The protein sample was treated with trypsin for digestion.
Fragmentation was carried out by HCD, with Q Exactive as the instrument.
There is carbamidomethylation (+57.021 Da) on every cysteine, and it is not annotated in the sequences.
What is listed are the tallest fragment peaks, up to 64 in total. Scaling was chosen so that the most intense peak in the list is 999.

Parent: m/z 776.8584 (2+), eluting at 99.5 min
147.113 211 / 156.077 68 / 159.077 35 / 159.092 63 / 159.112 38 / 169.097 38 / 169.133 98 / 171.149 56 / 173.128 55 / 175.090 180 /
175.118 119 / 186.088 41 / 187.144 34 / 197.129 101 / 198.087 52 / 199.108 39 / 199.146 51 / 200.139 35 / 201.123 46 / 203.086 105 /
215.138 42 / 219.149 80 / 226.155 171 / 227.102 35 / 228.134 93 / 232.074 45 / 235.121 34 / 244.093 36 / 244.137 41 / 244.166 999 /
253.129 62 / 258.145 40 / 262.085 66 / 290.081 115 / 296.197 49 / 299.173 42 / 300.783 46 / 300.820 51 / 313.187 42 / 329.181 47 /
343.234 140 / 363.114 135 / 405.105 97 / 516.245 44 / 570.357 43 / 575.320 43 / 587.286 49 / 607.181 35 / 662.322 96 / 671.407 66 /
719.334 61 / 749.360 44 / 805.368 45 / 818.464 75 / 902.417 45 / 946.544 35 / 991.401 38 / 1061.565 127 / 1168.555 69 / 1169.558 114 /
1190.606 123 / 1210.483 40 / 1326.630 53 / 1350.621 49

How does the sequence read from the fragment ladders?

Charge 2+ and m/z 776.8584 put the neutral mass of the precursor at 1551.702 Da.

y series (read from the C-terminus; start 19.018, water plus a proton):
y1 147.113: +128.095 = K
y2 244.166: +97.053 = P
y3 343.234: +99.068 = V
y5 570.357: +227.123 = a gap that could be A + R, or L/I + N, or Q + V
y6 671.407: +101.050 = T
y7 818.464: +147.057 = F
y9 1061.565: +243.101 = a gap that could be D + Q, or E + N, or G + W
y10 1190.606: +129.041 = E
y11 1350.621: +160.015 = C(+57.02)
Interval from the last y ion to the full peptide (MH+): 202.09 = a gap that could be A + M, or T + T

b ions: N-terminus first, starting mass one proton (1.007):
b2 203.086: +202.079 = a gap that could be A + M, or D + S, or T + T
b3 363.114: +160.028 = C(+57.02)
b5 607.181: +244.067 = a gap that could be D + E
b 1210.483: +603.302 = an open gap
MH+ minus water minus the last b ion: 324.22 = an open gap

Across the two ladders, b 607.181 to the complement of y 1061.565: 115.03 = D
Across the two ladders, b 607.181 to the complement of y 818.464: 128.07 = Q

These singly charged ions give only part of the sequence: [gap 202.079]CEDQFT[gap 227.123]VPK.

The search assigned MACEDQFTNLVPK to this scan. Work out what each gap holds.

202.079 Da is MA, whose residues add up to 202.078.
227.123 Da is NL, whose residues add up to 227.127.
Its calculated mass is 1551.706 Da, and the precursor gives 1551.702.

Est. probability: 99%
Annotation: 147.113 [y1], 244.166 [y2], 343.234 [y3], 570.357 [y5], 671.407 [y6], 818.464 [y7], 946.544 [y8], 1061.565 [y9], 1190.606 [y10], 1350.621 [y11], 203.086 [b2], 363.114 [b3], 607.181 [b5], 1210.483 [b10], 226.155 [y2-H2O], 587.286 [y10-NH3 2+], 175.090 [a2], 169.133 [VP-CO internal], 197.129 [VP internal], 200.139 [NL-CO internal], 228.134 [NL internal], 232.074 [AC internal], 244.093 [DQ internal], 262.085 [CE-CO internal], 290.081 [CE internal], 329.181 [TNL internal], 405.105 [CED internal]